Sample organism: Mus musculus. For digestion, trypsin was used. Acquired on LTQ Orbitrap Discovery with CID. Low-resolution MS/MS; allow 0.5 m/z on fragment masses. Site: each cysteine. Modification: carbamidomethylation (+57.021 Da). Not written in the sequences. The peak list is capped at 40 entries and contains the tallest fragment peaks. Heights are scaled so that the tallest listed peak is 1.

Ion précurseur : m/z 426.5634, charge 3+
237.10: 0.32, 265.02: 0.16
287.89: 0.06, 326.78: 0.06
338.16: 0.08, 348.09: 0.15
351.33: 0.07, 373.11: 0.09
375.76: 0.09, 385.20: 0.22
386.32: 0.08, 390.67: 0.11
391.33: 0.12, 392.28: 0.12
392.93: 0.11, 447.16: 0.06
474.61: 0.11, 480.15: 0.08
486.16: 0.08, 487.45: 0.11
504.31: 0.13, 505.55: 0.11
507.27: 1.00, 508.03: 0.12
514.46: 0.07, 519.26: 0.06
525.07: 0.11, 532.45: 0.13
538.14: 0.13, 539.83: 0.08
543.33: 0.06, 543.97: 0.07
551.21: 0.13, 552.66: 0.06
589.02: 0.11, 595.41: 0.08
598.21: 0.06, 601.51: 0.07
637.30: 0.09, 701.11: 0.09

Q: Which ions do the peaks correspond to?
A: 237.10 a2+, 265.02 b2+, 351.33 y6++, 392.93 y3+ or y10+++, 447.16 b4-NH3+, 507.27 y9++ or y4+, 543.33 b10-H2O++, 589.02 y10++, 701.11 y6+

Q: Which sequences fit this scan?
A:
  TYAKLPPNAM[Oxidation]R [95%]